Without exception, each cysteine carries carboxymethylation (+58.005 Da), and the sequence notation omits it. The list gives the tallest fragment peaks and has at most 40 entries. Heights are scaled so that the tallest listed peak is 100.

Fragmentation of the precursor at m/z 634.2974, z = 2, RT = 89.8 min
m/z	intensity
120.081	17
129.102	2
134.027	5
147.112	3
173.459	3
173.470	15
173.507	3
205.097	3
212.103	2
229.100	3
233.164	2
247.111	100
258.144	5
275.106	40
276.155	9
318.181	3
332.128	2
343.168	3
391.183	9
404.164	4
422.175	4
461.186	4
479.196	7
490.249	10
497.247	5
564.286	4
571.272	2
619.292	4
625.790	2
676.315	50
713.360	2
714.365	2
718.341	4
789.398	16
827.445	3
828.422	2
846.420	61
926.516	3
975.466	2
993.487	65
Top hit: CLFGLGEVDEK (very high)
Modified residues: only the fixed ones; Precursor error: +0.0 ppm; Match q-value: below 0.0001; Order not shown by the fragments: C1-L2
Ions assigned: 247.111 (a2) | 993.487 (y9) | 846.420 (y8) | 676.315 (y6) | 275.106 (b2) | 120.081 (immonium F) | 789.398 (y7) | 490.249 (y4) | 391.183 (y3) | 276.155 (y2) | 479.196 (b4) | 258.144 (y2-H2O) | 134.027 (a1) | 497.247 (y9(2+)) | 619.292 (y5) | 422.175 (b3) | 404.164 (b3-H2O) | 461.186 (b4-H2O) | 205.097 (int(FG)) | 147.112 (y1) | 318.181 (int(LFG)) | 129.102 (y1-H2O) | 625.790 (parent-NH3(2+))

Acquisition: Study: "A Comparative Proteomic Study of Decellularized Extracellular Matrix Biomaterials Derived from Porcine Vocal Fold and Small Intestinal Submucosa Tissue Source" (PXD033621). Source species: Sus scrofa. Sample details: material: vocal fold; treatment: decellularized. Digestion: trypsin. These spectra were measured on Orbitrap Fusion.